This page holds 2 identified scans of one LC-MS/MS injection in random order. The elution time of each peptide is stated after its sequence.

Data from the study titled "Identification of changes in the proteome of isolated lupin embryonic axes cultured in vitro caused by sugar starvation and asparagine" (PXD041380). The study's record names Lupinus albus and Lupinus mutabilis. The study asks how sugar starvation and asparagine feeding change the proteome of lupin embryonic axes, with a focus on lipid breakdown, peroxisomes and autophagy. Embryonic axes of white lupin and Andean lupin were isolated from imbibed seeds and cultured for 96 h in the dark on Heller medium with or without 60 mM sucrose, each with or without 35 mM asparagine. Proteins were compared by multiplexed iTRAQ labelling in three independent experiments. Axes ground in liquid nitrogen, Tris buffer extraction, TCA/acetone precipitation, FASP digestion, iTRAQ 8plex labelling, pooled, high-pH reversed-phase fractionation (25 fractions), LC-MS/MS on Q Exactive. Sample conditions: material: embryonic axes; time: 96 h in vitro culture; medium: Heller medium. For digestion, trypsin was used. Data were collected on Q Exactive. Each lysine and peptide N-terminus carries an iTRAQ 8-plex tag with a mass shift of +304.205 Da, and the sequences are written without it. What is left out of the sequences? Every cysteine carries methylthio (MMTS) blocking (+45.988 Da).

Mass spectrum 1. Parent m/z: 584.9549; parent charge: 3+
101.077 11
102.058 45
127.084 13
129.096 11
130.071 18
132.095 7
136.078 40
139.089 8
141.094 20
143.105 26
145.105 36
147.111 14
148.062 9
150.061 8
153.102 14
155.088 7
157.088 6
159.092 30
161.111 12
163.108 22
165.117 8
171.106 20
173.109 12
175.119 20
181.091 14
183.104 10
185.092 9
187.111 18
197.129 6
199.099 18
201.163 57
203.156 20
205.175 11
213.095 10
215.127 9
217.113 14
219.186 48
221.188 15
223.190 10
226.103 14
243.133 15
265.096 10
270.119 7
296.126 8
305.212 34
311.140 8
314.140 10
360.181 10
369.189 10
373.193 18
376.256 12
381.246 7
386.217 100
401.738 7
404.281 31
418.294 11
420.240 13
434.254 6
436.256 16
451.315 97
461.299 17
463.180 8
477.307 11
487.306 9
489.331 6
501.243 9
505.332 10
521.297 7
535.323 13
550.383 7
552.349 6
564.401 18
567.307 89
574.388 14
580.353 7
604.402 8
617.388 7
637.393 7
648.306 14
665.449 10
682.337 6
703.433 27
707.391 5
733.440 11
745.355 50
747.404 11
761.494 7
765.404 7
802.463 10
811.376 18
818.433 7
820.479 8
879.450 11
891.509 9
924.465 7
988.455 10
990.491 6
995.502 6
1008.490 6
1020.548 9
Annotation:
386.22,y3
567.31,b2
745.36,y6
305.21,intact tag
175.12,y1
648.31,y5
879.45,b5
747.40,b4-H2O
369.19,y3-NH3
988.46,y8
501.24,y4
765.40,b4
1008.49,b6
990.49,b6-H2O
Candidate sequences:
  FDPTNEPFN[+0.9840]PNR (98%)
Elution time: 79.2 minutes

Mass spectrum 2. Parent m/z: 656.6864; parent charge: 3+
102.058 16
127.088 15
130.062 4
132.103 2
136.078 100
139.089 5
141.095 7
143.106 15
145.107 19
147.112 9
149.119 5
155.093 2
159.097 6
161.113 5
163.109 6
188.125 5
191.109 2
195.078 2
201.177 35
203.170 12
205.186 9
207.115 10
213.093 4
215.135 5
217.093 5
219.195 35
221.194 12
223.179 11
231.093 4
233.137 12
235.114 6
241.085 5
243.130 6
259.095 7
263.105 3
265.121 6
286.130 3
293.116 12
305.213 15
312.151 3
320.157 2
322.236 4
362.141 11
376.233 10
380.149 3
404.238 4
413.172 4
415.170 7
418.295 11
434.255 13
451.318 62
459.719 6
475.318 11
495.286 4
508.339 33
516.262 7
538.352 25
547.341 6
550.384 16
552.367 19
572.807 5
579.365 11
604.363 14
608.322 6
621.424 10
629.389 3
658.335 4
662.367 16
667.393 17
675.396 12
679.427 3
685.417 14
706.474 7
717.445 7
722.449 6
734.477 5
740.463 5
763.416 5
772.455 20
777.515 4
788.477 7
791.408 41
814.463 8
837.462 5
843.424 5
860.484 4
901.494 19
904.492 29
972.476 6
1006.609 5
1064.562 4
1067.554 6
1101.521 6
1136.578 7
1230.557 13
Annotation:
136.08,imm. Y
451.32,y1
791.41,b4
904.49,b5
552.37,y2
901.49,y5
667.39,y3
662.37,b3
305.21,intact tag
434.26,b1
814.46,y4
1136.58,b7-H2O
547.34,b2
1067.55,b6
763.42,a4
1064.56,y6
Candidate sequences:
  ELN[+0.9840]ELYSFDTK (99%)
Elution time: 105.1 minutes